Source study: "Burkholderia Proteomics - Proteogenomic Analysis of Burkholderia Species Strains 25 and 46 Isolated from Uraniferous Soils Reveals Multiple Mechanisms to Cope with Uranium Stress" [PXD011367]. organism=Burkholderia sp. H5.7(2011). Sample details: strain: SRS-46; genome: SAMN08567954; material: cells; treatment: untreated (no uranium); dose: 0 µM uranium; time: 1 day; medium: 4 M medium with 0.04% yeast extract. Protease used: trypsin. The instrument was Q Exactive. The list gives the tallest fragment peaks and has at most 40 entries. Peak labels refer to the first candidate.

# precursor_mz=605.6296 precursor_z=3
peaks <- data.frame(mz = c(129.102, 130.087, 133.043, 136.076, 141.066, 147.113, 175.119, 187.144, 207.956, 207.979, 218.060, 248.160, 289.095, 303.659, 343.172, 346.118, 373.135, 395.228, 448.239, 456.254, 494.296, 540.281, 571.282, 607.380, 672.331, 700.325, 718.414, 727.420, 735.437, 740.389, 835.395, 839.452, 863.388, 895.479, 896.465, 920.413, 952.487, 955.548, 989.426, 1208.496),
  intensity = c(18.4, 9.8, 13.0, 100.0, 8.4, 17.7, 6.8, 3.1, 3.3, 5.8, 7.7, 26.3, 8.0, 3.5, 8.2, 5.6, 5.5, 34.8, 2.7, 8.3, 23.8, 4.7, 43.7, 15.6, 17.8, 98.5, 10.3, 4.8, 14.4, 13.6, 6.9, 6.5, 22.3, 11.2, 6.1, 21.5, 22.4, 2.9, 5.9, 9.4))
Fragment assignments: 147.11 = y_1 +K | 248.16 = y_2 +T | 395.23 = y_3 +F | 494.30 = y_4 +V | 607.38 = y_5 +I | 735.44 = y_6 +Q | 448.24 = y_7++ +C(cam) | 952.49 = y_8 +G | 343.17 = b_3 +RGE | 456.25 = b_4 +L | 571.28 = b_5 +D | 700.33 = b_6 +E | 863.39 = b_7 +Y | 920.41 = b_8 +G | 1208.50 = b_10 +C(cam)Q | 129.10 = y_1-H2O | 130.09 = y_1-NH3 | 718.41 = y_6-NH3 | 672.33 = a_6 | 835.40 = a_7 | 218.06 = internal-GC(cam) | 289.10 = internal-C(cam)Q | 346.12 = internal-GC(cam)Q | 133.04 = immonium C(cam) | 136.08 = immonium Y
Call: RGELDEYGC(cam)QIVFTK (confidence 99%)
Molecular formula: C79H123N21O26S; From protein: Acetyltransferase (WK57_06500, A0AA40RBH3); Location: 132-146; Observed mass: 1813.867 Da; Residues the ladder does not order: R1-E3